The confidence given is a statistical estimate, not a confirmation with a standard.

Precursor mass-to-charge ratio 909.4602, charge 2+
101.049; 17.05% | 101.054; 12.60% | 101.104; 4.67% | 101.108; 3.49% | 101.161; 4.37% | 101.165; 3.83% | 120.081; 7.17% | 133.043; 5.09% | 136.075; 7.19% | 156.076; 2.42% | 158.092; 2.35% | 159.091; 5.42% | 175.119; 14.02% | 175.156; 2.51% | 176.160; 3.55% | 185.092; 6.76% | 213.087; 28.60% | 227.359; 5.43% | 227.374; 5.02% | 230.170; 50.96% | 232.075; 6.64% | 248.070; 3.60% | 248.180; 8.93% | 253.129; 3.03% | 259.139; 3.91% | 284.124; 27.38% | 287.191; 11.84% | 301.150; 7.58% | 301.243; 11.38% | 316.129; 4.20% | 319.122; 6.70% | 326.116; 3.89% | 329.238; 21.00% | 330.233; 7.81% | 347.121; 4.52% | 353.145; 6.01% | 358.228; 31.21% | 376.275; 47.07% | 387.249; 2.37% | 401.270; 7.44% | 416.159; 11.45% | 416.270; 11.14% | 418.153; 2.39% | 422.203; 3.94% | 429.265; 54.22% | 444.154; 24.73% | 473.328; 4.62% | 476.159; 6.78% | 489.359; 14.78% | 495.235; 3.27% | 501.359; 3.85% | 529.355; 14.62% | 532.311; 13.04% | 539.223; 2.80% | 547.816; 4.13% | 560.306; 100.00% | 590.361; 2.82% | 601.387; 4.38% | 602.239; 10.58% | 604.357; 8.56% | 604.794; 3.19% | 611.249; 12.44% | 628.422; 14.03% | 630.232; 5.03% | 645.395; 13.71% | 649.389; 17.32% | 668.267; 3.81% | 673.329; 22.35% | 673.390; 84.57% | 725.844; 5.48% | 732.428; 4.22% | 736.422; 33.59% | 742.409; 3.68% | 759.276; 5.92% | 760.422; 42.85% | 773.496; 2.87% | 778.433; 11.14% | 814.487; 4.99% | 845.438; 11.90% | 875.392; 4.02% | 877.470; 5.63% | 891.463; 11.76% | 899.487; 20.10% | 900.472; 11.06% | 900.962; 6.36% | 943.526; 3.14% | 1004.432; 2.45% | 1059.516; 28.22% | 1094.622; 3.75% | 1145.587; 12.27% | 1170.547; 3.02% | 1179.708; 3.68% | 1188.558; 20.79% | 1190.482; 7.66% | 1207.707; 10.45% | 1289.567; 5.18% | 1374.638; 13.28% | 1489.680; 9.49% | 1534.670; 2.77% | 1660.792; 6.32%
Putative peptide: (+229.16)-VSLVGEESDSFYTR - almost certain
Modifications: a TMT 6/10/11-plex tag on the N-terminus
Theoretical neutral mass: 1816.9046 Da
Share of listed intensity explained: 19%
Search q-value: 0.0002
Protein: Nickel ABC transporter, nickel/metallophore periplasmic binding protein (nikA, A0ABX6NJP1)
Neutral mass: 1816.906 Da
Order taken from the database: G5-E6, S8-D9, S10-T13
Explained peaks: imm F = 120.081, imm Y = 136.075, y1-NH3+ = 158.092, y1+ = 175.119, tag ion = 230.170, y2-NH3+ = 259.139, a1+ = 301.243, b1+ = 329.238, b2+ = 416.270, y3-NH3+ = 422.203, a3+ = 501.359, b3+ = 529.355, b4+ = 628.422, y5+ = 673.329, b6+ = 814.487, y7+ = 875.392, b7+ = 943.526, y8+ = 1004.432, b9+ = 1145.587, y11+ = 1289.567, y13+ = 1489.680

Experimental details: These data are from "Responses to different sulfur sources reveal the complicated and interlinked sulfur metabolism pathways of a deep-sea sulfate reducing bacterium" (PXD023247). The material is from Oceanidesulfovibrio marinus. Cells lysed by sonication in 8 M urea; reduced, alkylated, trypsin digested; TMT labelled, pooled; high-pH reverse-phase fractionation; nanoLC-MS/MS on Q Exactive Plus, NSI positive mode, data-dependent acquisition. Sample details: run type: fraction series; strain: CS1; material: cells. The digestion used trypsin. Fragmentation by HCD; spectra measured on Q Exactive Plus.